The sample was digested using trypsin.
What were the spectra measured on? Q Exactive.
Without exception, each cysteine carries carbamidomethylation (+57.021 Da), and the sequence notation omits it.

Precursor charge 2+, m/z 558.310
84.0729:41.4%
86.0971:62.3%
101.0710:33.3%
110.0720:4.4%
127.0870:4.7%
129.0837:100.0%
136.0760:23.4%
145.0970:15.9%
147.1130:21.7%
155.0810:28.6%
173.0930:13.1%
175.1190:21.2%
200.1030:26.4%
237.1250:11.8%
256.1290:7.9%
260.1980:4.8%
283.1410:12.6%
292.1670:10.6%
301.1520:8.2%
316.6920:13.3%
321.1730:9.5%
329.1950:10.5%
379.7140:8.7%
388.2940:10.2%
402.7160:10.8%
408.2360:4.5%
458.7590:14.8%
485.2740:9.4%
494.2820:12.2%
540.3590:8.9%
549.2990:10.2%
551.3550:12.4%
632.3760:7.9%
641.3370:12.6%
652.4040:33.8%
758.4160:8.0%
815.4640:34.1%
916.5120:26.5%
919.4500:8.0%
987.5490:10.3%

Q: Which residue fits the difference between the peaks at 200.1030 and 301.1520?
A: gap=101.0490; residue=threonine (T); residue mass=101.0477

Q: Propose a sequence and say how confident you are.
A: GAATYTYKLK, 0.99

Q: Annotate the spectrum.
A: 86.0971 [L/I immonium], 101.0710 [a2+], 136.0760 [Y immonium], 145.0970 [AT-CO internal], 147.1130 [y1+], 155.0810 [AT-H2O internal], 173.0930 [AT internal], 200.1030 [b3+], 260.1980 [y2+], 283.1410 [b4-H2O+], 292.1670 [YK internal], 301.1520 [b4+], 388.2940 [y3+], 408.2360 [y6++], 458.7590 [y7++], 485.2740 [y8-H2O++], 494.2820 [y8++], 549.2990 [p-H2O++], 551.3550 [y4+], 652.4040 [y5+], 815.4640 [y6+], 916.5120 [y7+], 987.5490 [y8+]

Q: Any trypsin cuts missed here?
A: 1 in total, after K8.

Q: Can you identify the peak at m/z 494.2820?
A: The peak at m/z 494.2820 is y8++: the last 8 residues (ATYTYKLK), charge 2+.

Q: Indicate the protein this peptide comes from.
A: Vitellogenin-A2 (P18709), residues 216 to 225; the same sequence is also encoded elsewhere (other genes: 1).

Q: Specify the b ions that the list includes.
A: b3 and b4.